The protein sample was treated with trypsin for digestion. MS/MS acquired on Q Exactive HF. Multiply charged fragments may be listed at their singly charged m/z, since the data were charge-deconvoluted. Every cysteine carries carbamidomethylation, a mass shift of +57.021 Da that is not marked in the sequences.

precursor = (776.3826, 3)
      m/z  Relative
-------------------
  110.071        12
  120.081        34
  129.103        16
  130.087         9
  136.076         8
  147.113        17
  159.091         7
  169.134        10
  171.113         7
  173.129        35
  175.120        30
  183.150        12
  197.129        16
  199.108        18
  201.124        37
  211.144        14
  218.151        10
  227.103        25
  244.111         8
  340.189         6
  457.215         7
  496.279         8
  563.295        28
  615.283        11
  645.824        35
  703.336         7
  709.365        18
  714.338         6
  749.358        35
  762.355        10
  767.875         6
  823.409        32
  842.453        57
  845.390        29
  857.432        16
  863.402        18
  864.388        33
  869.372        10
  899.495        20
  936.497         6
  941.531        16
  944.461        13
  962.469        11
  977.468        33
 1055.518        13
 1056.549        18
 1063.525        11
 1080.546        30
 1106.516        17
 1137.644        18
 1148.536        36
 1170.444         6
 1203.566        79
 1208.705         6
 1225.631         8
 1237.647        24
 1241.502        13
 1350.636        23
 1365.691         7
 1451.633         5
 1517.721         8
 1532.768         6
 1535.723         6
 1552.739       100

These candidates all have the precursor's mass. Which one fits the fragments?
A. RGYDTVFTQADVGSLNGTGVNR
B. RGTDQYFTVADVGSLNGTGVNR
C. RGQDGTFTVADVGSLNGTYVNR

Answer: C
Matched b and y ions stand at 2 for A, 2 for B and 12 for C.

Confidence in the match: 99%
Matched peaks: 175.120 (y1); 709.365 (y6); 823.409 (y7); 936.497 (y8); 1080.546 (y10); 1365.691 (y13); 457.215 (b4); 615.283 (b6); 762.355 (b7); 863.402 (b8); 962.469 (b9); 1148.536 (b11); 1063.525 (y10-NH3); 845.390 (b8-H2O); 944.461 (b9-H2O); 120.081 (F immonium); 136.076 (Y immonium)